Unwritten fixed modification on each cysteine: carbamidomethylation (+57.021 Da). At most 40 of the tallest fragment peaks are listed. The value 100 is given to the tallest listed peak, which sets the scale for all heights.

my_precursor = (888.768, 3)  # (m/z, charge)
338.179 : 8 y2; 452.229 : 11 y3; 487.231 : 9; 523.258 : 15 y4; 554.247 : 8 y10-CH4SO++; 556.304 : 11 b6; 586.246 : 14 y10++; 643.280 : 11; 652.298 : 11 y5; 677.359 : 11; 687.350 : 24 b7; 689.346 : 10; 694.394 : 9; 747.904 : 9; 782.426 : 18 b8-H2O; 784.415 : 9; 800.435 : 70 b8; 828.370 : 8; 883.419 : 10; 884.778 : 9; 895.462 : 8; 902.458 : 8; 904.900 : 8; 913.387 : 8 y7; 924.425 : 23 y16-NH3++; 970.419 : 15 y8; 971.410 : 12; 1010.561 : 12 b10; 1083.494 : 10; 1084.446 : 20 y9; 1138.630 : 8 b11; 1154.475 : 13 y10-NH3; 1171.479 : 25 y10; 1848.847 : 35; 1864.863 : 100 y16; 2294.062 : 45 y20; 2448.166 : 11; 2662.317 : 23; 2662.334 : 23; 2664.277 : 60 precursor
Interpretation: SIGINAMLPIQQNLSNGNM[Oxidation]EANYR
Match confidence: almost certain, 99%
Explained intensity: 69%; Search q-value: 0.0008; Protein match: Transporter (SAMN05444388_102590, A0A1M5JLB0); Protein positions: 287-310

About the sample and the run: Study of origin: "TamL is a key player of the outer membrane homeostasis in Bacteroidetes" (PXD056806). The sample originates from Flavobacterium johnsoniae. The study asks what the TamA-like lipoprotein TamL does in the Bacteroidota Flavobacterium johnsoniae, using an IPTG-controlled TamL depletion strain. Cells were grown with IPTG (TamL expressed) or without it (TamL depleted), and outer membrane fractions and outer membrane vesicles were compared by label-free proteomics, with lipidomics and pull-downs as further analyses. The sample: medium: CYE medium. The sample was digested using trypsin. Measured on timsTOF Pro.